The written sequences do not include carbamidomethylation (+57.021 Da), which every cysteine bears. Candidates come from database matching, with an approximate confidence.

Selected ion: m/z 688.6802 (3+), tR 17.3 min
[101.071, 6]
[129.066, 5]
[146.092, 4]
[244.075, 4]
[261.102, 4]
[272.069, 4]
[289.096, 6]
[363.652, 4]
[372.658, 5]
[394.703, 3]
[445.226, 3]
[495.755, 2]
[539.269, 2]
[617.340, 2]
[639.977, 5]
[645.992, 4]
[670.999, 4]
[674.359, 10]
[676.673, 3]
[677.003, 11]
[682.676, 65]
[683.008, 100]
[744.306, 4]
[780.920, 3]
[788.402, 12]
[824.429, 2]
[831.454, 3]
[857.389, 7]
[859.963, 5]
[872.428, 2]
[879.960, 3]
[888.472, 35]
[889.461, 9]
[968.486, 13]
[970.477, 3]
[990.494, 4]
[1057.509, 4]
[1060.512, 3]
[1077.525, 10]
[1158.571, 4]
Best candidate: QCGGTTRIISTTNGGQERK, 0.99
Modified residues: only the fixed ones | Calculated monoisotopic mass: 2063.0178 Da | Precursor error: +0.5 ppm | Explained intensity: 89% | Bond coverage: 11 of 18 | Protein match: Amine oxidase [flavin-containing] B (MAOB, P27338) | Residues: 191-209 | Species: Homo sapiens | Order not fixed by the main ion series: T6-I9, G15-K19
Peaks accounted for: 683.008 parent-NH3+++, 682.676 parent-H2O+++, 888.472 y17++, 968.486 y18++, 788.402 y7, 674.359 y6, 1077.525 y10, 889.461 y8, 857.389 b8-NH3, 289.096 b2, 101.071 a1, 859.963 y16++, 372.658 b7-NH3++, 744.306 b7-NH3, 1057.509 b10-NH3, 272.069 b2-NH3, 645.992 y18+++, 990.494 y9, 261.102 a2, 1158.571 b11-NH3, 970.477 b9-NH3, 394.703 y7++, 879.960 y17-NH3++, 445.226 y8++, 831.454 y15++, 780.920 y14++, 1060.512 y10-NH3, 872.428 y8-NH3, 495.755 y9++, 617.340 y5, 539.269 y10++

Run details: The sample was prepared from Homo sapiens. The peptides result from digestion with trypsin. Fragmentation was carried out by HCD.